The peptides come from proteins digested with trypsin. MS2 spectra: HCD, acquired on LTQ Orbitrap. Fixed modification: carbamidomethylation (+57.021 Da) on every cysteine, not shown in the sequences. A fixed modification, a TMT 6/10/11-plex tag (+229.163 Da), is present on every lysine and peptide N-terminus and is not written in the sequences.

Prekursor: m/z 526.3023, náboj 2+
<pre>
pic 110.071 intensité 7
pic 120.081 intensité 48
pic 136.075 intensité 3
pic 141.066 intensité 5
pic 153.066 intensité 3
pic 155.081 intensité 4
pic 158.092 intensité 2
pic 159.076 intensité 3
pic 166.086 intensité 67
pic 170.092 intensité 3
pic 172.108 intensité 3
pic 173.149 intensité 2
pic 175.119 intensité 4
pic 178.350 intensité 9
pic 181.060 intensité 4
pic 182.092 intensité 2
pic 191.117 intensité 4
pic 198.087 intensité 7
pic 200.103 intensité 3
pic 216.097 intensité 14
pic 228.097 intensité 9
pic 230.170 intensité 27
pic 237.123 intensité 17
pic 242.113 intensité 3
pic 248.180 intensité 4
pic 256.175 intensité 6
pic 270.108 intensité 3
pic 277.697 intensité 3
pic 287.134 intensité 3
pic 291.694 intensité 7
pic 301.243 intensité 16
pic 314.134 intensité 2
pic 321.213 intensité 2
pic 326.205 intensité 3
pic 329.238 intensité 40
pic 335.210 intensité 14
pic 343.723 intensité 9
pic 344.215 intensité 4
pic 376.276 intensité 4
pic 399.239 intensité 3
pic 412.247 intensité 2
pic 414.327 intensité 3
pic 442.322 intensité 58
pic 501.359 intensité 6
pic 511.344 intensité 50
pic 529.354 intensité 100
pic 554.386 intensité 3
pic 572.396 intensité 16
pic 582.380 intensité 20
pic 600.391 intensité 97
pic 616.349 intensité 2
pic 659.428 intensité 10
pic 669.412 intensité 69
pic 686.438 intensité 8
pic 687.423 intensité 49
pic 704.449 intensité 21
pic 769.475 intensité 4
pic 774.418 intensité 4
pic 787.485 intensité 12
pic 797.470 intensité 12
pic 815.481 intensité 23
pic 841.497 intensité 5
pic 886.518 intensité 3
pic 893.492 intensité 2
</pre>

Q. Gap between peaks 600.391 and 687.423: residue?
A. The gap amounts to 87.032; the matching residue is serine (S) at residue mass 87.032.

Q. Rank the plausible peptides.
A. VLSASQAF
How sure: confident, 99%

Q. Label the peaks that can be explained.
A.
imm(F)	120.081
int SA-18	141.066
int SA	159.076
y1	166.086
int QA-28	172.108
int SQ-18	198.087
int QA	200.103
int SQ	216.097
cleaved tag	230.170
y2	237.123
int ASQ	287.134
a1	301.243
b1	329.238
a2	414.327
b2	442.322
a3	501.359
b3-18	511.344
b3	529.354
a4	572.396
b4-18	582.380
b4	600.391
a5	659.428
b5-18	669.412
b5	687.423
a6	787.485
b6-18	797.470
b6	815.481
b7	886.518

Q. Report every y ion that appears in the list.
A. y1 and y2.

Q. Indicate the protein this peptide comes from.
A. 1-acyl-sn-glycerol-3-phosphate acyltransferase epsilon (AGPAT5, Q9NUQ2, Homo sapiens), residues 184 to 191.